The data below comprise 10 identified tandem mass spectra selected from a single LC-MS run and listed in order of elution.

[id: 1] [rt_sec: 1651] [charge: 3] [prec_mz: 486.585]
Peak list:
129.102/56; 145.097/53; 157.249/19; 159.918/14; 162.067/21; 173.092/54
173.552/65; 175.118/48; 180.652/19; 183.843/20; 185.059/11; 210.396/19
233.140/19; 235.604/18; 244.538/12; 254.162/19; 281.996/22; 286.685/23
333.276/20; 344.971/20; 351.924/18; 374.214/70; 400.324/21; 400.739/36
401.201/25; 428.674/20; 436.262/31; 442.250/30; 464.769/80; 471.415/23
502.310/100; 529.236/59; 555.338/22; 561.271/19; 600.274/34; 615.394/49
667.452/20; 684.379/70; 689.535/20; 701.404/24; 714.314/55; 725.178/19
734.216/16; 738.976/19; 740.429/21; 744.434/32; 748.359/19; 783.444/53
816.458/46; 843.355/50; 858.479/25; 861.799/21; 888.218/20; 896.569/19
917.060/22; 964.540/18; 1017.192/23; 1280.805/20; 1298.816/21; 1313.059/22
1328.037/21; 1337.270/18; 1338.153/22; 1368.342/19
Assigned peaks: 175.118 [y1], 374.214 [y3], 502.310 [y4], 529.236 [b5], 600.274 [b6], 615.394 [y5], 714.314 [b7], 744.434 [y6], 843.355 [b8], 858.479 [y7]
Suggested sequence: ARDDAANELKQAR (prob. 0.99)
Calculated monoisotopic mass: 1456.7383 Da
Intensity explained: 27%

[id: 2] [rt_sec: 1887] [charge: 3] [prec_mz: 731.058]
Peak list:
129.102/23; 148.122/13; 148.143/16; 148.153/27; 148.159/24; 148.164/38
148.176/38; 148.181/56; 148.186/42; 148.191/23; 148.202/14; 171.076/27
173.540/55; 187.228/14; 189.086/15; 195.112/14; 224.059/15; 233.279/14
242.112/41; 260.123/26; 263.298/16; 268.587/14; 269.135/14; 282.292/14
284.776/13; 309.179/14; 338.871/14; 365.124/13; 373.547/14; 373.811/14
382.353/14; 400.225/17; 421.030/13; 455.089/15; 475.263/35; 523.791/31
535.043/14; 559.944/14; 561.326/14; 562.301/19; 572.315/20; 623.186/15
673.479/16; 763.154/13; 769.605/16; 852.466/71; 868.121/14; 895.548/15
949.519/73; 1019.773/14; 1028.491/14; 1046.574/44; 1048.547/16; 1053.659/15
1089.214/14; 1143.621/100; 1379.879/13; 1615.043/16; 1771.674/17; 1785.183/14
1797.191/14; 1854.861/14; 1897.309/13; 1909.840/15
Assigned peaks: 171.076 [b2-H2O], 189.086 [b2], 242.112 [b3-H2O], 260.123 [b3], 400.225 [y3], 475.263 [y8 2+], 523.791 [y9 2+], 572.315 [y10 2+], 852.466 [y7], 949.519 [y8], 1046.574 [y9], 1048.547 [b10], 1143.621 [y10]
Suggested sequence: TSAVQYAAKQPPPPQQVPQR (prob. 0.90)
Calculated monoisotopic mass: 2190.1546 Da
Intensity explained: 36%

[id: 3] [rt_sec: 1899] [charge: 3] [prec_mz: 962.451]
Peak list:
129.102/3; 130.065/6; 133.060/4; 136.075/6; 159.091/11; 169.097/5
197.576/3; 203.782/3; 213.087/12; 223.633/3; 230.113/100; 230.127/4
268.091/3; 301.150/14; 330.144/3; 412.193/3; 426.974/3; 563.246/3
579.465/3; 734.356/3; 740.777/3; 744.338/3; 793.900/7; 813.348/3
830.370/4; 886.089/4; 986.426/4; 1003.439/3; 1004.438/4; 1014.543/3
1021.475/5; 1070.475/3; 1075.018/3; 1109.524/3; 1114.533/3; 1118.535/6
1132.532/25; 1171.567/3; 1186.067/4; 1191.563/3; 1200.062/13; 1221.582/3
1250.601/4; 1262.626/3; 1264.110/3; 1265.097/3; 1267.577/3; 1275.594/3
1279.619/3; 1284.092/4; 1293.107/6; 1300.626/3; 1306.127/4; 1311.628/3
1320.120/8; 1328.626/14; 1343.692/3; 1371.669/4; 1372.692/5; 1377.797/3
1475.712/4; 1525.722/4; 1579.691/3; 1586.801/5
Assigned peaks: 133.060 [y1], 136.075 [immonium Y], 159.091 [immonium W], 169.097 [int PA], 213.087 [y2-NH3], 230.113 [y2], 301.150 [y3], 563.246 [int PSYSQ], 793.900 [b18 2+], 813.348 [b10-NH3], 830.370 [b10], 986.426 [b12-H2O], 1004.438 [b12], 1075.018 [b23 2+], 1109.524 [b24-H2O 2+], 1114.533 [b13-H2O], 1118.535 [b24 2+], 1132.532 [b13], 1191.563 [b25-NH3 2+], 1200.062 [b25 2+], 1284.092 [b26-H2O 2+], 1293.107 [b26 2+], 1300.626 [b15], 1320.120 [b27-NH3 2+], 1328.626 [b27 2+], 1371.669 [b16], 1586.801 [b18]
Suggested sequence: ESGAGGGRASSSKPAASKPSYSQSYWAPN (prob. 0.90)
Calculated monoisotopic mass: 2884.3376 Da
Intensity explained: 70%

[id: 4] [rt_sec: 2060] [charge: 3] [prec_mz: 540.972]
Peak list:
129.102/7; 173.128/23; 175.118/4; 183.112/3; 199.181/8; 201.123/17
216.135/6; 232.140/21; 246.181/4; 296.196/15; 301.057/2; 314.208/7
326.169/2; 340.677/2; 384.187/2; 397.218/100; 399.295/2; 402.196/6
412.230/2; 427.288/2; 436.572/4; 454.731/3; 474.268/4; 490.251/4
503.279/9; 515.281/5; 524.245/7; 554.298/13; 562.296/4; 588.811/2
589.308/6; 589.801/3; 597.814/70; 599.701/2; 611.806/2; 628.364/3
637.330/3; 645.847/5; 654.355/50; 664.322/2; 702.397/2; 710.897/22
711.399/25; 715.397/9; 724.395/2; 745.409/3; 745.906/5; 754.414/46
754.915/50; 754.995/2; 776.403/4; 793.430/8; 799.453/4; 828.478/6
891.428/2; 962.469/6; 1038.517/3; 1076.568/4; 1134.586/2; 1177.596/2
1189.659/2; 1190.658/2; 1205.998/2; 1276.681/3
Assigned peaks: 173.128 [a2], 175.118 [y1], 183.112 [b2-H2O], 201.123 [b2], 216.135 [int SK], 232.140 [y2], 296.196 [b3-H2O], 314.208 [b3], 340.677 [y5 2+], 397.218 [y6 2+], 399.295 [a4], 402.196 [int SKAD], 427.288 [b4], 436.572 [y11 3+], 454.731 [y7 2+], 474.268 [y12 3+], 490.251 [y8 2+], 503.279 [y13 3+], 524.245 [y4], 554.298 [y9 2+], 562.296 [int IRYE], 588.811 [y10-H2O 2+], 597.814 [y10 2+], 645.847 [y11-NH3 2+], 654.355 [y11 2+], 710.897 [y12 2+], 711.399 [y12 2+ M+1], 745.409 [y13-H2O 2+], 745.906 [y13-NH3 2+], 754.414 [y13 2+], 754.915 [y13 2+ M+1], 776.403 [y6-NH3], 793.430 [y6], 828.478 [b8], 891.428 [y7-NH3], 962.469 [y8-NH3], 1177.596 [y10-NH3]
Suggested sequence: ISLISKADIRYEGR (prob. 0.99)
Calculated monoisotopic mass: 1619.8995 Da
Intensity explained: 86%

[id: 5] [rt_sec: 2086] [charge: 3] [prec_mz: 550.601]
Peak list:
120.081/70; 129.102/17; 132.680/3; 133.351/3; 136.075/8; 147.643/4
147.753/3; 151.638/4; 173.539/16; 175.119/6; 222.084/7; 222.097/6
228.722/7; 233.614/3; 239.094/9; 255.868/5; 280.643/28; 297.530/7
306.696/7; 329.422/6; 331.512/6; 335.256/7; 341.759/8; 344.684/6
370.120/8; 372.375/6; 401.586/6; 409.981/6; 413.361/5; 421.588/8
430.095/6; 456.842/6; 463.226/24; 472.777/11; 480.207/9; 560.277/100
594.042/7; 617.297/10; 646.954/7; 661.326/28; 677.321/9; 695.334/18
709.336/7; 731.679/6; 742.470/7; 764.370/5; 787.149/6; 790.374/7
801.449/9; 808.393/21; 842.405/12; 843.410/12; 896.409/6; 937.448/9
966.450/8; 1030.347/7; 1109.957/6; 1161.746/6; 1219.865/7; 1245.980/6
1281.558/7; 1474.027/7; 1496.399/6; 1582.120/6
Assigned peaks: 120.081 [immonium F], 136.075 [immonium Y], 175.119 [y1], 280.643 [y5 2+], 463.226 [y4], 560.277 [y5], 661.326 [y6], 677.321 [b7-H2O], 695.334 [b7], 808.393 [y7], 842.405 [b8], 843.410 [b8 M+1], 937.448 [y8-H2O]
Suggested sequence: SKGTSYAFFTPSNSR (prob. 0.90)
Calculated monoisotopic mass: 1648.7845 Da
Intensity explained: 50%

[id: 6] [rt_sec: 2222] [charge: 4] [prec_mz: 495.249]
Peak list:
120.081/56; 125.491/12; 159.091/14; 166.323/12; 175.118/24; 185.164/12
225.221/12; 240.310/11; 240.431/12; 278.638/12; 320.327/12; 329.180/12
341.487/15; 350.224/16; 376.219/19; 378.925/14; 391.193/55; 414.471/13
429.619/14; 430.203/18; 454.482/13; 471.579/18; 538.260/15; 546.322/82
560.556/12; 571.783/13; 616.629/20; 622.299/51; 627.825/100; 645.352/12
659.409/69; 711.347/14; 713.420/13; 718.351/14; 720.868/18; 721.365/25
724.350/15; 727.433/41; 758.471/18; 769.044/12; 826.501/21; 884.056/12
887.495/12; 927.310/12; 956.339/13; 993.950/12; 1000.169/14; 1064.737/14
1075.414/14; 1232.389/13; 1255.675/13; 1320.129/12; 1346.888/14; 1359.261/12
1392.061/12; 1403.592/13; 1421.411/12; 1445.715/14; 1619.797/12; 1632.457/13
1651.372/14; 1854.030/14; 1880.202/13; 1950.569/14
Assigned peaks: 120.081 [immonium F], 159.091 [immonium W], 175.118 [y1], 391.193 [y3], 430.203 [int GRTD], 538.260 [y4], 622.299 [y15 3+], 627.825 [b11 2+], 718.351 [y11 2+], 720.868 [b12 2+], 721.365 [b12 2+ M+1]
Suggested sequence: LGRTDETLRPDWFSER (prob. 0.90)
Calculated monoisotopic mass: 1976.9704 Da
Intensity explained: 31%

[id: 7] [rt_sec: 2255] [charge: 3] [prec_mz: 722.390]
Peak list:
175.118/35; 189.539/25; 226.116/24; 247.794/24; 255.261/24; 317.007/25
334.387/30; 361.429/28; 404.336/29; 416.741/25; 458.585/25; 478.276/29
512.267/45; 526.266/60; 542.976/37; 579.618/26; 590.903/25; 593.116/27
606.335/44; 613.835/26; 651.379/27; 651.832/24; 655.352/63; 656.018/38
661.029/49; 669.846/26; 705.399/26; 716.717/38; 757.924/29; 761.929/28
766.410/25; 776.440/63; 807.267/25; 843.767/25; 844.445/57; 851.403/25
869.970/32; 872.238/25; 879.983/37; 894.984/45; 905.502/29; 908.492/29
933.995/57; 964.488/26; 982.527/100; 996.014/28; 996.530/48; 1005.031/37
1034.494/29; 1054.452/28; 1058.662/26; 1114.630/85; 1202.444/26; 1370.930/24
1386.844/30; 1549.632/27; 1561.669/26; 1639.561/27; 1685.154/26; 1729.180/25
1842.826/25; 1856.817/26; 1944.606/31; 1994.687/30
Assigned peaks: 175.118 [y1], 478.276 [y4], 526.266 [b9 2+], 606.335 [y5], 661.029 [y17 3+], 705.399 [y6], 716.717 [precursor-NH3 3+], 776.440 [y7], 844.445 [b15 2+], 869.970 [y15-NH3 2+], 933.995 [y16-NH3 2+], 982.527 [y17-NH3 2+], 996.014 [b18 2+], 1034.494 [b9-NH3], 1114.630 [y10]
Suggested sequence: (+42.01)-AAPQEARREPIQAVQVFGR (prob. 0.90)
Calculated monoisotopic mass: 2164.1501 Da
Intensity explained: 34%

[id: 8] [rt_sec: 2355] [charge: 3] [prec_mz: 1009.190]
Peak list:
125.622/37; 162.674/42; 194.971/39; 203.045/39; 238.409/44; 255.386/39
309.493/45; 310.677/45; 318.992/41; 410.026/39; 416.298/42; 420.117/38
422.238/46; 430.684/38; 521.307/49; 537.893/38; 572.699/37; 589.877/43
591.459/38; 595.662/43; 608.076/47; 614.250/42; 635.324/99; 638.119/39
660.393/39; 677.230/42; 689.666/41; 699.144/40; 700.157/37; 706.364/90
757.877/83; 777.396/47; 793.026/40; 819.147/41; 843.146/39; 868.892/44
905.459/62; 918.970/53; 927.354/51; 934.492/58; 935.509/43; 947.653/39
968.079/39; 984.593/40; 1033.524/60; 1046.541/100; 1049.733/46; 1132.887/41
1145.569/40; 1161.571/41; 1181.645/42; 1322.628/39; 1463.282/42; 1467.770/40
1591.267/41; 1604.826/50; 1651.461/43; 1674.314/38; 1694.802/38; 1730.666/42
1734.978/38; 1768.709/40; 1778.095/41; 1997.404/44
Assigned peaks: 422.238 [int PPGVA], 521.307 [int PPGVAV], 635.324 [y5], 706.364 [y6], 757.877 [y14 2+], 777.396 [y7], 905.459 [y8], 934.492 [b10], 1033.524 [y9], 1046.541 [y21 2+], 1161.571 [y10]
Suggested sequence: QSPAPAPLATPPGVAVGPGAQQQQAAGQFQR (prob. 0.90)
Calculated monoisotopic mass: 3024.5530 Da
Intensity explained: 25%

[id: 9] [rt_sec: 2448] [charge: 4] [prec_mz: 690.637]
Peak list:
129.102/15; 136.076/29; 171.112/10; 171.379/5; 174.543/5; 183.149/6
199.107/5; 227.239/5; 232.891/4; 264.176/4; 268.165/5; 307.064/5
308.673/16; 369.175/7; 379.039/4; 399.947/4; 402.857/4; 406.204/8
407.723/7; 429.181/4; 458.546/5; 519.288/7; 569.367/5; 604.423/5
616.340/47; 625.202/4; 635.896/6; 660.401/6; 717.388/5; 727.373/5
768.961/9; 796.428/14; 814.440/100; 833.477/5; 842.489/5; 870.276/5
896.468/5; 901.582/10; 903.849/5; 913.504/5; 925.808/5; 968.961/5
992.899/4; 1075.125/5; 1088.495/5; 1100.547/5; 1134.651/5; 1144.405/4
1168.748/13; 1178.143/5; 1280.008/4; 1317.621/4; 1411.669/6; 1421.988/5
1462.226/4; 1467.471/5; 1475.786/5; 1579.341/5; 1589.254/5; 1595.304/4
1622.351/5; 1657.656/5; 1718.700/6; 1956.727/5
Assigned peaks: 136.076 [immonium Y], 171.112 [int VA], 199.107 [int PT], 268.165 [int PVA], 308.673 [y6 2+], 406.204 [y4], 407.723 [y8 2+], 519.288 [y5], 616.340 [y6], 660.401 [b6], 717.388 [y7], 768.961 [b15-H2O 2+], 796.428 [y8-H2O], 814.440 [y8], 833.477 [b24 3+], 842.489 [b16 2+], 901.582 [b8], 913.504 [y9], 1168.748 [b11]
Suggested sequence: FKTVALKLPVAPSTTEYVPTPISGSR (prob. 0.90)
Calculated monoisotopic mass: 2758.5269 Da
Intensity explained: 57%

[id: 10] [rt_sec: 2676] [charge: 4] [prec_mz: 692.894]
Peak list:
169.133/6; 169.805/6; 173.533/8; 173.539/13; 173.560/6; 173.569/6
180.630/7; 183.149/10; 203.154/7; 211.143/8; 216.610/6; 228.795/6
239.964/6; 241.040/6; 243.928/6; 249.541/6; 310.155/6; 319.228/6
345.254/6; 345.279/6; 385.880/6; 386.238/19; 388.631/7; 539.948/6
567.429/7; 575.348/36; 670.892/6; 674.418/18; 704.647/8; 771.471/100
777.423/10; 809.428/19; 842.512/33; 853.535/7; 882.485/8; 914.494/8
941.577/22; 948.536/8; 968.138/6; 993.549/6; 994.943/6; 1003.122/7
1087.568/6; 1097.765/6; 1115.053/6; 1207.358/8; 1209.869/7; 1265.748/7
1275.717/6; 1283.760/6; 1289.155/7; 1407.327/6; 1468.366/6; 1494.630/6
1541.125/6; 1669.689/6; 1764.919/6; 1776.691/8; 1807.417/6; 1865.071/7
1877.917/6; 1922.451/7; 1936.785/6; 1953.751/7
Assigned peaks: 183.149 [int PL-CO], 211.143 [int PL], 386.238 [y7 2+], 539.948 [b15 3+], 575.348 [y5], 674.418 [y6], 771.471 [y7], 809.428 [b15 2+], 842.512 [y8], 914.494 [b17 2+], 941.577 [y9], 948.536 [b8], 1265.748 [y13]
Suggested sequence: KKQM(+15.99)VGIFPLPTM(+15.99)GGPLVAPVSSLLR (prob. 0.90)
Calculated monoisotopic mass: 2767.5493 Da
Intensity explained: 46%

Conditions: The protein sample was treated with trypsin for digestion. Spectra were acquired on Orbitrap Fusion.